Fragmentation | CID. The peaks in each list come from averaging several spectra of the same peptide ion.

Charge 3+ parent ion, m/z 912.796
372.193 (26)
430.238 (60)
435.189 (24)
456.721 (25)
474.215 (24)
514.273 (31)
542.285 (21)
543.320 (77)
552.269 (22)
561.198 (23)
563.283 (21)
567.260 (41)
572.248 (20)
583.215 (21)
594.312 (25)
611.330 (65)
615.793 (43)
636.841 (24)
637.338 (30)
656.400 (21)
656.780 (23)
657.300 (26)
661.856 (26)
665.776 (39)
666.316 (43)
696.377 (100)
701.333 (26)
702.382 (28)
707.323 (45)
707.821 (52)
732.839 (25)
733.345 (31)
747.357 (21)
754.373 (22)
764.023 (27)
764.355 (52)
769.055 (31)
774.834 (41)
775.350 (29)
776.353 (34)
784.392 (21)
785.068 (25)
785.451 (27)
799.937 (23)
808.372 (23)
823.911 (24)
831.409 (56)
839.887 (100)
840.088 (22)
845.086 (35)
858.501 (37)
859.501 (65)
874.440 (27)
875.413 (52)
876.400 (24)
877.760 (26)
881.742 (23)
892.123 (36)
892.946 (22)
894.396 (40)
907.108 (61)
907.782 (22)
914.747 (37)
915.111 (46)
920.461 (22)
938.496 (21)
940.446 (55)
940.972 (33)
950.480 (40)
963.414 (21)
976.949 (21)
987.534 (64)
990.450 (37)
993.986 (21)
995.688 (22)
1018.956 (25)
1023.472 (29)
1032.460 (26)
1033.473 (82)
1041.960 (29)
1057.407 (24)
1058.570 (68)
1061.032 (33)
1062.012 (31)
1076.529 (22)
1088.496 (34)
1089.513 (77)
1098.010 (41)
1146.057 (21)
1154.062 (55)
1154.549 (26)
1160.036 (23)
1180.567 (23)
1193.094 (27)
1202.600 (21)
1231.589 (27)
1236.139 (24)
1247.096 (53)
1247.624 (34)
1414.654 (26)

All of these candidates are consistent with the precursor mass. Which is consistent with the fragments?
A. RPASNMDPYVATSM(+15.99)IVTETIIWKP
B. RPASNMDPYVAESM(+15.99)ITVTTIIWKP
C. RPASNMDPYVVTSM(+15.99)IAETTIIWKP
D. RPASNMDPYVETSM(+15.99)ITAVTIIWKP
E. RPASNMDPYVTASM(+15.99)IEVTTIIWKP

C, which is RPASNMDPYVVTSM(+15.99)IAETTIIWKP. Match counts for b and y ions: 12 for A, 13 for B, 15 for C, 9 for D and 10 for E.

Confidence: confident, 98%
Assigned peaks: 430.24 [y(3) +WKP], 543.32 [y(4) +I], 656.40 [y(5) +I], 858.50 [y(7) +TT], 987.53 [y(8) +E], 1058.57 [y(9) +A], 657.30 [b(6)], 435.19 [b(8)++ +DP], 615.79 [b(11)++ +YVV], 666.32 [b(12)++ +T], 839.89 [b(15)++ +SM(+15.99)I], 875.41 [b(16)++ +A], 990.45 [b(18)++ +ET], 1154.06 [b(21)++ +TII], 1247.10 [b(22)++ +W], 1154.55 [y(20)-NH3++], 774.83 [b(14)-NH3++], 1088.50 [b(20)-H2O++], 907.11 [prec-NH3+++]